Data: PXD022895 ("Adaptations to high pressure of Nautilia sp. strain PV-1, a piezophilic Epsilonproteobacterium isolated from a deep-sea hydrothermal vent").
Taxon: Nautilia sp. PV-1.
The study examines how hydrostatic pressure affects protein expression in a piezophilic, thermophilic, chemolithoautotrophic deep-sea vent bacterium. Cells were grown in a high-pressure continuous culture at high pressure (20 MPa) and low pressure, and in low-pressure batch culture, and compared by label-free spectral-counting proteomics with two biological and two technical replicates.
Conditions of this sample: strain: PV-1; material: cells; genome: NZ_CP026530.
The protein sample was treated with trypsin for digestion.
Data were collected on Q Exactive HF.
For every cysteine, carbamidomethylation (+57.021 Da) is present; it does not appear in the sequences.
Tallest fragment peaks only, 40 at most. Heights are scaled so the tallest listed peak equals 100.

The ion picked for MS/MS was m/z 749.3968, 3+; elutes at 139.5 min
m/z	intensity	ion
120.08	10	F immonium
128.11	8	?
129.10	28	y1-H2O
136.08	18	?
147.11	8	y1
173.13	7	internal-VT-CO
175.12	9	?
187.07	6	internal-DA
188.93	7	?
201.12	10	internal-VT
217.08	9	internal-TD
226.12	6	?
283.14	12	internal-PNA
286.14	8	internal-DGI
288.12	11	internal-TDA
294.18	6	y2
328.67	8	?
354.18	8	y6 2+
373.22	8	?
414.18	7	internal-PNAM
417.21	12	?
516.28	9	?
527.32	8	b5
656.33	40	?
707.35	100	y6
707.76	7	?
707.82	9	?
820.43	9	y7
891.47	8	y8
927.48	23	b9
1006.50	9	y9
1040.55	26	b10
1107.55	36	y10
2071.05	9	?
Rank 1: AKDVLEVDGIVTDALPNAMFK, 99%
Chemical formula: C100H164N24O32S
Monoisotopic mass: 2245.1664 Da
Intensity explained: 70%
Bonds covered: 10 of 20
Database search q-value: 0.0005
From protein: Translation initiation factor IF-1 (infA, B9L6L2)
Precursor neutral mass: 2245.169 Da
Residues whose order the peaks leave open: A1-L5, E6-G9, P16-M19